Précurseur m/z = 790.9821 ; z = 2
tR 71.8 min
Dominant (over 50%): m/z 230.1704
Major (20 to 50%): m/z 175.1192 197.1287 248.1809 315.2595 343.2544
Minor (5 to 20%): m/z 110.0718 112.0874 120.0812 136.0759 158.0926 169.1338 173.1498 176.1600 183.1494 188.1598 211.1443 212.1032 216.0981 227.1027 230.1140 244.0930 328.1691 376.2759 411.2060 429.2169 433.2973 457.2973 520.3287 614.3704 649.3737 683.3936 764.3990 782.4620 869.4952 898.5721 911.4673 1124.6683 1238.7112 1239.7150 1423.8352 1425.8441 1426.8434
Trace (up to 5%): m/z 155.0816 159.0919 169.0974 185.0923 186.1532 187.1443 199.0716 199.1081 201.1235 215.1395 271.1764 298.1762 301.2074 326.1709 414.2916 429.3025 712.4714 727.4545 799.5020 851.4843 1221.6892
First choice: (+229.16)-INPEVSPLLTIR
How sure: 99%
Modifications: a TMT 6/10/11-plex tag on the N-terminus
Molecular formula: C69[13C]4H126N17[15N]O20
Monoisotopic mass: 1579.9500 Da
Precursor error: -0.2 ppm
Matched intensity: 45%
Backbone bonds with an ion: 6 of 11
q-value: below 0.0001
Order taken from the database: P3-E4, P7-I11
Identified fragments: y1 at 175.1192, y6 at 712.4714, y7 at 799.5020, y8 at 898.5721, y10 at 1124.6683, y11 at 1238.7112, b1 at 343.2544, b2 at 457.2973, b4 at 683.3936, b5 at 782.4620, b6 at 869.4952, y1-NH3 at 158.0926, y2-NH3 at 271.1764, y11-NH3 at 1221.6892, b6-H2O at 851.4843, a1 at 315.2595, a2 at 429.3025, int SPL at 298.1762, int PEV at 326.1709, Imm-R-NH3 at 112.0874, cleaved tag at 230.1704, y11 isotope at 1239.7150

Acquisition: The biological source of the sample is Synechococcus elongatus PCC 7942 = FACHB-805. Experimental condition: strain: PCC 7942. The digestion used trypsin. The instrument was Q Exactive HF.